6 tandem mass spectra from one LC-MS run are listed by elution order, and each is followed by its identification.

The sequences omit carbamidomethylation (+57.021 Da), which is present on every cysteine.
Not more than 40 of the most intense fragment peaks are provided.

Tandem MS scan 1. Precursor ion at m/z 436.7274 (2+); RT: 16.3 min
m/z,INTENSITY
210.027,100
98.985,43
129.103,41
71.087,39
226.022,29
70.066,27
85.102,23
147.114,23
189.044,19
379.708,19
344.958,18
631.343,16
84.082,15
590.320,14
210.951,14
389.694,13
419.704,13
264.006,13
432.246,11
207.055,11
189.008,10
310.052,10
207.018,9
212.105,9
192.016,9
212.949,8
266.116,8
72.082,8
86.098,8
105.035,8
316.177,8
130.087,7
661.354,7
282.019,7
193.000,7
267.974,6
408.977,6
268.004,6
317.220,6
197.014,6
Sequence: NPASADAVK
How sure: high
Theoretical neutral mass: 871.4399 Da | Share of listed intensity explained: 30%
Peak annotations: y1 147.114, y3 317.220, y4 432.246, y6 590.320, y7 661.354, y8^2 379.708, b2 212.105, y1-18 129.103, y1-17 130.087, b3-17 266.116, imm(P) 70.066, imm(V) 72.082, imm(K-17) 84.082

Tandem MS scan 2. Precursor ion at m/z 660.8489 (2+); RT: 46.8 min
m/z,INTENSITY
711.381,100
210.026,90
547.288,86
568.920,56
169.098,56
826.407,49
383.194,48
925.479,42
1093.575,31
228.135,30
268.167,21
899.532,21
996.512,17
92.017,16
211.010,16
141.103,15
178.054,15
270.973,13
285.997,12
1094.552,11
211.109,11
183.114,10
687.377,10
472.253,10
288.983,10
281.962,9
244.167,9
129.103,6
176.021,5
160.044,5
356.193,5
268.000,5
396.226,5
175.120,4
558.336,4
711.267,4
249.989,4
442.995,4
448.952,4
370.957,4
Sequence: LNPAVDPAAGGNPK
How sure: high
Theoretical neutral mass: 1319.6834 Da | Share of listed intensity explained: 62%
Peak annotations: y2 244.167, y5 472.253, y8 711.381, y8^2 356.193, y9 826.407, y10 925.479, y11 996.512, y12 1093.575, y12^2 547.288, b2 228.135, b4 396.226, y1-18 129.103, b2-17 211.109, internal PA-28 141.103, internal PA 169.098, internal PAV 268.167, internal PAVD 383.194

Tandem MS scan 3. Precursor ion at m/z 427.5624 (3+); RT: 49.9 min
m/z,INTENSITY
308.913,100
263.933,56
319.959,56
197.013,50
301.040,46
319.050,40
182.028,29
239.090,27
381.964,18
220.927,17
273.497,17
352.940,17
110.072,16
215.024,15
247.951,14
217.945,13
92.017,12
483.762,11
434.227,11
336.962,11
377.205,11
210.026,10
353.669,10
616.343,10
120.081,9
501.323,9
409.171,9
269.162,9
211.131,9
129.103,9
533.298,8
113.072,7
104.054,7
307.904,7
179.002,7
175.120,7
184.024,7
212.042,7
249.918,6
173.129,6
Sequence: GGTVVNHDGIGVR
How sure: fairly high
Theoretical neutral mass: 1279.6633 Da | Share of listed intensity explained: 10%
Peak annotations: y1 175.120, y6 616.343, y7^2 377.205, y8^2 434.227, y9^2 483.762, y10^2 533.298, imm(H) 110.072

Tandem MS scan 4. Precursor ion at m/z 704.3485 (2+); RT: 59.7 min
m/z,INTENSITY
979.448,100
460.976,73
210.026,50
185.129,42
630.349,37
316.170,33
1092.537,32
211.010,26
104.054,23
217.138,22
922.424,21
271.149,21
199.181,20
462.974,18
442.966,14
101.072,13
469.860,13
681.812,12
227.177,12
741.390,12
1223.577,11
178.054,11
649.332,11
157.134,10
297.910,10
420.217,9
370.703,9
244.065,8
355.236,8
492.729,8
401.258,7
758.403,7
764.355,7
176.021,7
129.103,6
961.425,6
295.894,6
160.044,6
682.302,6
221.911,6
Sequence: IAMIGGTDQTSTGR
How sure: high
Theoretical neutral mass: 1406.6824 Da | Share of listed intensity explained: 42%
Peak annotations: y4 420.217, y6 649.332, y7 764.355, y9 922.424, y10 979.448, y11 1092.537, y12 1223.577, b2 185.129, b3 316.170, y10-18 961.425, a2 157.134, imm(Q) 101.072, imm(M) 104.054

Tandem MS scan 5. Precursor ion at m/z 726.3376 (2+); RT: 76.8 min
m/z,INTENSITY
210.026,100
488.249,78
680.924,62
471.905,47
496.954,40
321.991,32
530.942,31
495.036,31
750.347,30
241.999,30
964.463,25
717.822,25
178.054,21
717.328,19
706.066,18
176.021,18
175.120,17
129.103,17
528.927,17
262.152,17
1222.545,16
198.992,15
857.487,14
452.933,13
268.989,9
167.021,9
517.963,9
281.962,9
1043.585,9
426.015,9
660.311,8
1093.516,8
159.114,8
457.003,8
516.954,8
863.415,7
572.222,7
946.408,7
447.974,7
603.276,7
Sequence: QTEETIFDPESR
How sure: high
Theoretical neutral mass: 1450.6576 Da | Share of listed intensity explained: 31%
Peak annotations: y1 175.120, y2 262.152, y4 488.249, y5 603.276, y6 750.347, y7 863.415, y8 964.463, y9 1093.516, y10 1222.545, b5-17 572.222, b8-18 946.408, prec-18^2 717.328, prec-17^2 717.822

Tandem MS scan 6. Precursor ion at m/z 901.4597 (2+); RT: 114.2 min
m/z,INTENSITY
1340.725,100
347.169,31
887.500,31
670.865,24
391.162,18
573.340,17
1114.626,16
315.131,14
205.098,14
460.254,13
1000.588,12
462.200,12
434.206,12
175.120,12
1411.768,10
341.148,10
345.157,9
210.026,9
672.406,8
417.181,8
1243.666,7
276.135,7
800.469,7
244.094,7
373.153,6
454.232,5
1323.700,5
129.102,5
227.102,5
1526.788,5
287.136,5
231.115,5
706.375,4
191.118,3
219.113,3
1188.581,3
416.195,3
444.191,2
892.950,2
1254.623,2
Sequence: FGADAPENLSQVLIGDR
How sure: high
Theoretical neutral mass: 1800.9006 Da | Share of listed intensity explained: 88%
Peak annotations: y1 175.120, y3 347.169, y4 460.254, y5 573.340, y6 672.406, y7 800.469, y8 887.500, y9 1000.588, y10 1114.626, y11 1243.666, y12 1340.725, y12^2 670.865, y13 1411.768, y14 1526.788, b2 205.098, b3 276.135, b4 391.162, b5 462.200, y12-17 1323.700, b4-18 373.153, b5-18 444.191, a5 434.206, prec-17^2 892.950, internal PE 227.102, internal EN 244.094, internal GADA 315.131, internal PEN 341.148, internal PENL 454.232

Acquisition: Peptides were produced with trypsin as the protease. Mass spectrometer: Q Exactive.